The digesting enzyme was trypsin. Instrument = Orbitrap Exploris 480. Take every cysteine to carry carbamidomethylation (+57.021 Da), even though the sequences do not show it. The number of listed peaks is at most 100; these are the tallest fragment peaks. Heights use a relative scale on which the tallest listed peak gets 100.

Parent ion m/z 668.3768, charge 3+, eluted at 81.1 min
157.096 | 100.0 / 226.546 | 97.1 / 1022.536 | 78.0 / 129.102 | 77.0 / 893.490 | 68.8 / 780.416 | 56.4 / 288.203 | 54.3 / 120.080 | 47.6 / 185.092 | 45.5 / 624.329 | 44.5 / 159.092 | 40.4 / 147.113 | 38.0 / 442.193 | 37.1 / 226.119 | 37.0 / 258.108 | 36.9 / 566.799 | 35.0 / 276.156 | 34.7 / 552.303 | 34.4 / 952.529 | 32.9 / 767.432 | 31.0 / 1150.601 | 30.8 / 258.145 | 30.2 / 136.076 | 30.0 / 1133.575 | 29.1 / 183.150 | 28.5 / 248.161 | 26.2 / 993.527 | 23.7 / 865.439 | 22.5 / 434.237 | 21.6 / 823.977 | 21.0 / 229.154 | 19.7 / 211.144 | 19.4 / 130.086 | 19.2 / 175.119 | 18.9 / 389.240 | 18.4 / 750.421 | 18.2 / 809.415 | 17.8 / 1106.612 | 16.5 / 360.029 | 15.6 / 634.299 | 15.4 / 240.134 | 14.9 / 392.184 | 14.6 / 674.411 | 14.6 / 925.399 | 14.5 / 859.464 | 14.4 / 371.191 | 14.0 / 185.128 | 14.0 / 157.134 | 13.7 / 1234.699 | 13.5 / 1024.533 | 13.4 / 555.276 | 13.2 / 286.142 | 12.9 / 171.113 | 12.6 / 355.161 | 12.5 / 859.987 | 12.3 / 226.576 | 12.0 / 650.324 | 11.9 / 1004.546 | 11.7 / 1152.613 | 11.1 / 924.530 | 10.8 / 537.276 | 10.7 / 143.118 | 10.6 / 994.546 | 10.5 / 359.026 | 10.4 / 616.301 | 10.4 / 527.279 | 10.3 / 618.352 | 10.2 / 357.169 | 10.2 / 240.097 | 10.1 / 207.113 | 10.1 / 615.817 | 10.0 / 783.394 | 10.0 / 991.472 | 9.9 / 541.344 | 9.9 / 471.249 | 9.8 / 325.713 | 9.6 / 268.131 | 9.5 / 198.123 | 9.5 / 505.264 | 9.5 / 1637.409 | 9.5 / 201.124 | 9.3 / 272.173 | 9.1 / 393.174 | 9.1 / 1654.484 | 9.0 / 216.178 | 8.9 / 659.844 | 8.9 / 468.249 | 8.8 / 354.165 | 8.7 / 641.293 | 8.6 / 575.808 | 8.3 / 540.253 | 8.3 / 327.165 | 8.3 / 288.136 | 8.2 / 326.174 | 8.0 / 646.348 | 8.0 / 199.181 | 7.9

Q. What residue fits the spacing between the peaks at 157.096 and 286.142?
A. Taking the difference yields 129.046, in agreement with glutamate (E), residue mass 129.043.

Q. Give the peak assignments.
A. y1+ = 175.119, y2+ = 288.203, y6+ = 750.421, y7+ = 865.439, y8+ = 993.527, y9+ = 1106.612, y10+ = 1234.699, y11++ = 674.411, y13++ = 767.432, y14++ = 823.977, y17++ = 952.529, b2+ = 157.096, b3+ = 286.142, b6+ = 527.279, b3-H2O+ = 268.131, b12-H2O++ = 618.352, a2+ = 129.102, a3+ = 258.145, int. GEA-H2O = 240.097, int. GEA = 258.108, int. GEAL = 371.191, imm(F) = 120.080

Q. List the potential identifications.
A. {"VGEALGEIKLKDFSIDLR": "99%"}

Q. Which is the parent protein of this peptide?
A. TldD/PmbA family protein (CBS1_07075, A0ABX5QSL0), residues 85 to 102.

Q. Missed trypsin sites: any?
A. 2, located after K9 and K11.

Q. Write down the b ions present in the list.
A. b2, b3 and b6.

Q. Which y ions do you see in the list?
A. y1, y2, y6, y7, y8, y9, y10, y11, y13, y14 and y17.